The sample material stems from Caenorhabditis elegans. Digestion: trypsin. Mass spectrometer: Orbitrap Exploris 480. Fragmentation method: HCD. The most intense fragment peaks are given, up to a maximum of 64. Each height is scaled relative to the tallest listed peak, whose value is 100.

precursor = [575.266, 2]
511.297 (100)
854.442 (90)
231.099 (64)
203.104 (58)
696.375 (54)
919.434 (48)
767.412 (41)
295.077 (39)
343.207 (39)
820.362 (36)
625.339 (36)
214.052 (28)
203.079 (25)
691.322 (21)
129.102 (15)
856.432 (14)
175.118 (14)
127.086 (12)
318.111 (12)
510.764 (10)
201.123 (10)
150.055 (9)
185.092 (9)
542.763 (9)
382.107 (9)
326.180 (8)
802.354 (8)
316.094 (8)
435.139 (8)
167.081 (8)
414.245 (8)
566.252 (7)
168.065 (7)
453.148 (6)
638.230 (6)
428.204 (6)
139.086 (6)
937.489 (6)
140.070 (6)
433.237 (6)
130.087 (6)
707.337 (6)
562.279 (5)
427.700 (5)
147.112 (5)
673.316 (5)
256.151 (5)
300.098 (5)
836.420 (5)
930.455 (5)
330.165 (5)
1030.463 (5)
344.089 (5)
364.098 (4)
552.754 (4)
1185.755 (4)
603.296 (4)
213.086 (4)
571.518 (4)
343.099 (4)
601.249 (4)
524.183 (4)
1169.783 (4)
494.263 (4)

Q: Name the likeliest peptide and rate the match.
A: TEVEEENATK
Estimated probability: 0.99
Runners-up: none close

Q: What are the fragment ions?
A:
147.11: y1+
433.24: y4+
562.28: y5+
691.32: y6+
820.36: y7+
919.43: y8+
231.10: b2+
330.17: b3+
129.10: y1-H2O+
130.09: y1-NH3+
673.32: y6-H2O+
802.35: y7-H2O+
1030.46: y9-H2O+
213.09: b2-H2O+
203.10: a2+
566.25: prec-H2O++

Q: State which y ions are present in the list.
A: y1, y4, y5, y6, y7 and y8.

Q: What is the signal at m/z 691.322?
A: What appears at m/z 691.322 is y6+, namely the last 6 residues (EENATK), charge 1+.

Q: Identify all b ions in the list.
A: b2 and b3.

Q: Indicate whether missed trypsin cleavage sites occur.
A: There are none.